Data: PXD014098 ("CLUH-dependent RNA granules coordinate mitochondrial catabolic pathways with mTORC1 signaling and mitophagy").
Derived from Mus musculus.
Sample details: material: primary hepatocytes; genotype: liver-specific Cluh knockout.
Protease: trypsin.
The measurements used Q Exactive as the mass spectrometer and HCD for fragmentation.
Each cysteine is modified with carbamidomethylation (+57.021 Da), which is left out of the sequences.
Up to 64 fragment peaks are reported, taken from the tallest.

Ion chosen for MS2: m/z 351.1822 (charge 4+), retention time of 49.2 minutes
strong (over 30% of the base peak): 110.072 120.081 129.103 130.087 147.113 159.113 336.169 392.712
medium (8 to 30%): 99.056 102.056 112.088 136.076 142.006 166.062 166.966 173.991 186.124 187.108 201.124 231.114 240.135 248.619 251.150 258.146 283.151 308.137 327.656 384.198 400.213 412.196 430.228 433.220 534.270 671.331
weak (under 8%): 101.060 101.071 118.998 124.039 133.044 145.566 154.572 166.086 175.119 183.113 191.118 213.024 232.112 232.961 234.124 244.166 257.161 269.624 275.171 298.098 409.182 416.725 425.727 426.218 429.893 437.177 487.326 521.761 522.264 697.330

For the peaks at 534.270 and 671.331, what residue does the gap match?
The spacing of 137.061 matches histidine (H), whose residue mass is 137.059.

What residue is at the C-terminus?
The residue is lysine (K).

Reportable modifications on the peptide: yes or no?
Modifications to report: none.

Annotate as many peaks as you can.
m/z 147.113: y_1 +K
m/z 275.171: y_2 +Q
m/z 534.270: y_4 +CV
m/z 671.331: y_5 +H
m/z 336.169: y_5(2+)
m/z 392.712: y_6(2+) +L
m/z 429.893: y_10(3+)
m/z 129.103: y_1-H2O
m/z 130.087: y_1-NH3
m/z 257.161: y_2-H2O
m/z 258.146: y_2-NH3
m/z 327.656: y_5-NH3(2+)
m/z 384.198: y_6-NH3(2+)
m/z 521.761: y_8-H2O(2+)
m/z 251.150: internal-LH
m/z 298.098: internal-HC
m/z 433.220: internal-REF
m/z 101.071: imm. Q
m/z 102.056: imm. E
m/z 110.072: imm. H
m/z 112.088: imm. R-NH3
m/z 120.081: imm. F
m/z 133.044: imm. C(cam)
m/z 522.264: y_8-H2O(2+) iso1

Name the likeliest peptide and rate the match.
NAREFLHCVQK
Assignment confidence: 99%
Alternative assignments: -

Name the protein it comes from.
Carnitine O-palmitoyltransferase 2, mitochondrial (Cpt2, P52825), residues 632 to 642.

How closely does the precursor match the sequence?
The calculated value is m/z 351.1819, and the resulting error is +1.0 ppm.